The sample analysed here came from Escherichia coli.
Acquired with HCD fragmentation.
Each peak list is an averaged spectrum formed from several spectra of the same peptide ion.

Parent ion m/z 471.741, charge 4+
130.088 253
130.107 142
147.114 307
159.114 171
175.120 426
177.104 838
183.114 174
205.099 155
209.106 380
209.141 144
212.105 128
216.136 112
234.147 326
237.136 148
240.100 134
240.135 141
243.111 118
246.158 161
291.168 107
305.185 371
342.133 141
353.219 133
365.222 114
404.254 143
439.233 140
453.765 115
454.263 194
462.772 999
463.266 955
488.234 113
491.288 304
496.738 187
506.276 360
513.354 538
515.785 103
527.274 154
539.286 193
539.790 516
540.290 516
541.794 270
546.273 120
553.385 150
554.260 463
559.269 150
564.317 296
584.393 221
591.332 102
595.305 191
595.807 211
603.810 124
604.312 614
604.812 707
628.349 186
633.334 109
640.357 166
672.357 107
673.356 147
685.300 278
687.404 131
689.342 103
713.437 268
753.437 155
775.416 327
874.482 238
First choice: EQKADMVAHVFHSVASK (99%)
Bonds covered: 11 of 16; From protein: Ubiquinone/menaquinone biosynthesis C-methyltransferase UbiE (ubiE, P0A887); Position in protein: 19-35; Residues the ladder does not order: E1-M6
Peak assignments: 130.088 y1-NH3, 147.114 y1, 216.136 y2-H2O, 234.147 y2, 240.100 b2-H2O, 305.185 y3, 404.254 y4, 439.233 b4-H2O, 491.288 y5, 496.738 b9-H2O(2+), 506.276 y9(2+), 541.794 y10(2+), 546.273 b10-H2O(2+), 554.260 b5-H2O, 591.332 y11(2+), 628.349 y6, 685.300 b6-H2O, 775.416 y7, 874.482 y8